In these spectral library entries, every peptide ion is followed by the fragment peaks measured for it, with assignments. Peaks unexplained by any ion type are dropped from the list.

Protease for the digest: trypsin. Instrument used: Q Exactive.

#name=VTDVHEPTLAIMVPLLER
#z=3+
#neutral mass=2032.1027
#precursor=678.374
     peak_mz        I [%]        label
======================================
     157.133            7    int LA-CO
     173.128            9           a2
     175.119           21           y1
     183.113           13       b2-H2O
     183.149           16    int PL-CO
     185.129            8       int LA
     201.123           11           b2
     211.144           18       int PL
     314.195           13         y5^2
     417.248           12           y3
     530.332            9           y4
     610.357           12       y5-NH3
     627.384          100           y5
     681.319           30           b6
     726.452           25           y6
     857.491           30           y7
     970.571            8           y8
     992.500            7           b9
    1063.543           24          b10
    1176.626            7          b11
//
Match probability: 0.99